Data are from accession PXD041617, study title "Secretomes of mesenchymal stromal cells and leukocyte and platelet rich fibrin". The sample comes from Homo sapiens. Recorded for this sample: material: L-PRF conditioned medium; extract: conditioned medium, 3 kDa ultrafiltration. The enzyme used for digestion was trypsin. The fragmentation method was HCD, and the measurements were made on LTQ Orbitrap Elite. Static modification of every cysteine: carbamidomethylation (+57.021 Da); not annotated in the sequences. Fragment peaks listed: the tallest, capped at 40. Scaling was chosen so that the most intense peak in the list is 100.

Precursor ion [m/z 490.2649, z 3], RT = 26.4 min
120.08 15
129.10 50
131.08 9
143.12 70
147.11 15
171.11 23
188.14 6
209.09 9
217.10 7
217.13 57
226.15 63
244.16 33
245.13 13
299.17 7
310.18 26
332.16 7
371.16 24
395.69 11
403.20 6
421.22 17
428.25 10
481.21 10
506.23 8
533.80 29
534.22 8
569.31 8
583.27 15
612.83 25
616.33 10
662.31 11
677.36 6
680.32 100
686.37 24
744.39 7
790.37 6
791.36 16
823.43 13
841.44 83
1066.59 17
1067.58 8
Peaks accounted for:
mz,ion
147.11,y1
244.16,y2
428.25,y4
616.33,y6
744.39,y7
841.44,y8
421.22,y8++
1066.59,y10
533.80,y10++
569.31,y11++
612.83,y12++
686.37,y13++
245.13,b2
332.16,b3
403.20,b4
129.10,y1-H2O
226.15,y2-H2O
823.43,y8-H2O
677.36,y13-H2O++
217.13,a2
120.08,immonium F
Peptide matches:
1. PFSAPKPQTSPSPK (secure, 99%)
Calculated mass: 1467.7722 Da; From protein: Adenylyl cyclase-associated protein 1 (CAP1, Q01518); Protein positions: 299-312; Species: Homo sapiens; Order taken from the database: P5-K6, T9-S10, P11-S12